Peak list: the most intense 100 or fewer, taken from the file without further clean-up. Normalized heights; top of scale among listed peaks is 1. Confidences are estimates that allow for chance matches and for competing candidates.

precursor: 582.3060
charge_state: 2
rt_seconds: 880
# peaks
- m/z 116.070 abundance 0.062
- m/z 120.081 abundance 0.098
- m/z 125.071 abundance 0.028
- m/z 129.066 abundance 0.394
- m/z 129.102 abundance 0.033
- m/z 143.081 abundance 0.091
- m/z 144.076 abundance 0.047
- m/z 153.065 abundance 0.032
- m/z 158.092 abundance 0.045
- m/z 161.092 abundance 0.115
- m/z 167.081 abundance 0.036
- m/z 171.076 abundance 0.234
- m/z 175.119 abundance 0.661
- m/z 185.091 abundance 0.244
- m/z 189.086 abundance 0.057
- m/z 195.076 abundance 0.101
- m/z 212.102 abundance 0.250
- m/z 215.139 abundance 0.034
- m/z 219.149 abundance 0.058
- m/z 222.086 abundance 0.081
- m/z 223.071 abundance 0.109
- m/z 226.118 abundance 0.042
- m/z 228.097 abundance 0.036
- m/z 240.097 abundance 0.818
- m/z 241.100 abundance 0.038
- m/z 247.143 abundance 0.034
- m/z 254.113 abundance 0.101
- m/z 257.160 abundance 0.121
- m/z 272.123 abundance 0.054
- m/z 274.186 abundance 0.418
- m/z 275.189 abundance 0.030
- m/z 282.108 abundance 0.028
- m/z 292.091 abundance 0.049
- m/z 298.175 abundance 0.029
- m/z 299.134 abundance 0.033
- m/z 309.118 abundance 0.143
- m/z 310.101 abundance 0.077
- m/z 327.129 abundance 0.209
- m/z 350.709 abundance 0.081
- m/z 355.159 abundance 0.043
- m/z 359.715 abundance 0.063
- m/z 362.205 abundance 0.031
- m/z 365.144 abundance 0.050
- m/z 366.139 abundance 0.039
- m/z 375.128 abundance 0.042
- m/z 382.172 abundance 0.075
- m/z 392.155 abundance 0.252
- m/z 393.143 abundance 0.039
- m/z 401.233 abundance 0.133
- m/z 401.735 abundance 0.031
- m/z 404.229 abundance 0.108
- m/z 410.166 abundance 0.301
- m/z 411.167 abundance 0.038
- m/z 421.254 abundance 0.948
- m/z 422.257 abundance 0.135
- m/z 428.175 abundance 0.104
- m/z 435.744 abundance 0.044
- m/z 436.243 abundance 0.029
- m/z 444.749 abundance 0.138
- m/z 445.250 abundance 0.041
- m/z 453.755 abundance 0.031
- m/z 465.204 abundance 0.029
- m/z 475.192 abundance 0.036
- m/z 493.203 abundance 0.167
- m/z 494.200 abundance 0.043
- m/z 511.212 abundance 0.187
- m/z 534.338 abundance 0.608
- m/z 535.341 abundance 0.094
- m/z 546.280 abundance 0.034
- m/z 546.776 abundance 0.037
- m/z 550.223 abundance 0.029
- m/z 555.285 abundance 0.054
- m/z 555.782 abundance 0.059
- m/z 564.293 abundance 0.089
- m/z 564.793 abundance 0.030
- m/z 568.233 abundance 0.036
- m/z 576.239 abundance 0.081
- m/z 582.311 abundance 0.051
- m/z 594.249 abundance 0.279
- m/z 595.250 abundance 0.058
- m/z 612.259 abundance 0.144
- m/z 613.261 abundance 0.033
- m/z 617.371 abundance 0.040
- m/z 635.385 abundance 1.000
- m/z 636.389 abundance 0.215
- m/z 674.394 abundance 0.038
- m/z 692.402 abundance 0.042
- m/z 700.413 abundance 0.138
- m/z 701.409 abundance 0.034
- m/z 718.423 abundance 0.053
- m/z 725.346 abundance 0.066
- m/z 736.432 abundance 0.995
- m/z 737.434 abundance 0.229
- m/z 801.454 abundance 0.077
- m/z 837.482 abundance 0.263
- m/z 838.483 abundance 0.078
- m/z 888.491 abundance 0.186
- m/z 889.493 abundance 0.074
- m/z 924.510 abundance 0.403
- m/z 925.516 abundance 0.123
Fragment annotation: 175.119 -> y1, 274.186 -> y2, 421.254 -> y3, 534.338 -> y4, 635.385 -> y5, 736.432 -> y6, 837.482 -> y7, 924.510 -> y8, 240.097 -> b2, 327.129 -> b3, 428.175 -> b4, 158.092 -> y1-NH3, 257.160 -> y2-NH3, 404.229 -> y3-NH3, 617.371 -> y5-H2O, 718.423 -> y6-H2O, 359.715 -> y6-H2O^2, 453.755 -> y8-H2O^2, 222.086 -> b2-H2O, 223.071 -> b2-NH3, 309.118 -> b3-H2O, 310.101 -> b3-NH3, 410.166 -> b4-H2O, 511.212 -> b5-H2O, 612.259 -> b6-H2O, 725.346 -> b7-H2O, 212.102 -> a2, 299.134 -> a3, 161.092 -> ST-CO internal, 171.076 -> ST-H2O internal, 189.086 -> ST internal, 215.139 -> TL internal, 219.149 -> FV-CO internal, 247.143 -> FV internal, 362.205 -> TLF internal, 120.081 -> F immonium, 241.100 -> b2 iso1, 275.189 -> y2 iso1, 411.167 -> b4-H2O iso1, 422.257 -> y3 iso1, 535.341 -> y4 iso1, 613.261 -> b6-H2O iso1, 636.389 -> y5 iso1, 737.434 -> y6 iso1, 838.483 -> y7 iso1, 925.516 -> y8 iso1
Rank 1: (-17.03)-QQSTTTLFVR
Match confidence: 99%
Modifications: cyclisation to pyroglutamate on the N-terminus; Monoisotopic mass: 1162.5982 Da; Mass error: -0.7 ppm; Matched intensity: 71%; Backbone bonds with an ion: 8 of 9; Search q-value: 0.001; Protein's organism: Dictyostelium discoideum; Precursor neutral mass: 1162.597 Da

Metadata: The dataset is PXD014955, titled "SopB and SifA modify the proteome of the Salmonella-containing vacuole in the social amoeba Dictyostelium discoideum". Species listed for the study: Dictyostelium discoideum and Salmonella enterica subsp. enterica serovar Typhimurium str. 14028S. The study asks how the Salmonella Typhimurium effectors SopB and SifA remodel the Salmonella-containing vacuole in the amoeba Dictyostelium discoideum. Fractions enriched in the vacuoles were isolated from amoebae infected with wild-type, sopB or sifA bacteria and analysed by gel-fractionated shotgun proteomics. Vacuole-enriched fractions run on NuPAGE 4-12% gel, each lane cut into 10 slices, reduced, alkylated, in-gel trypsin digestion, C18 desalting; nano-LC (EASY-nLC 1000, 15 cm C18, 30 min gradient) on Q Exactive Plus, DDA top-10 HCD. Sample details: fraction: gel slice 7. The protease used was trypsin. Fragmented using HCD.